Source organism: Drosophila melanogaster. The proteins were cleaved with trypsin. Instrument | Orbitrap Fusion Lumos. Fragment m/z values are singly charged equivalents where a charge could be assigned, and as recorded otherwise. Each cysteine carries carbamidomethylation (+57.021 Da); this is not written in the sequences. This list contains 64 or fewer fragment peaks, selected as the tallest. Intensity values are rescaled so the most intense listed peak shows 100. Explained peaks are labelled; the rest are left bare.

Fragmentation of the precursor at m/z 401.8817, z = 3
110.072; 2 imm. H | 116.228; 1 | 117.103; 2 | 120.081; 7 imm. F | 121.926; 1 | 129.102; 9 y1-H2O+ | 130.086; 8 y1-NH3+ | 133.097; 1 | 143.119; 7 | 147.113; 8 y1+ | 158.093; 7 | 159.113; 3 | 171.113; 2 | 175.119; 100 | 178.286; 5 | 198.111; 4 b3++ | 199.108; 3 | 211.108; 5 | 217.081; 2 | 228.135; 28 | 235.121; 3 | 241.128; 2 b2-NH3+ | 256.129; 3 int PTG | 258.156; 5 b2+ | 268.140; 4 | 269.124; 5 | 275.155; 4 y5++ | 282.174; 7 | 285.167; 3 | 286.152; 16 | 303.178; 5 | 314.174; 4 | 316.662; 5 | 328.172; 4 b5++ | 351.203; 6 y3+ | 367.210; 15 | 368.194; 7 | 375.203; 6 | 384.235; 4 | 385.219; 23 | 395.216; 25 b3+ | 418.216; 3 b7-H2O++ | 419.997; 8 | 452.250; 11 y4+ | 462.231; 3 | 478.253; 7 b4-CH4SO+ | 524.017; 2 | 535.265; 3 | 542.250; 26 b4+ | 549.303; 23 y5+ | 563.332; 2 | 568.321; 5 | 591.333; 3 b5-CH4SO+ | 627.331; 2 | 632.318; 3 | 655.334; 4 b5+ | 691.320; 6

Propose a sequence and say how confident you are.
TRHM(ox)LPTGFK (near certain, 99%)

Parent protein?
Large ribosomal subunit protein eL32 (RpL32, P04359), residues 65 to 74 (not unique: other genes encoding it, 1).

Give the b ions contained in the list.
b2, b3, b4 and b5.

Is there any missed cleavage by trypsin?
Yes, 1: after R2.

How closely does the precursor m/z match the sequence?
m/z calculated: 401.8816. Resulting error: +0.2 ppm.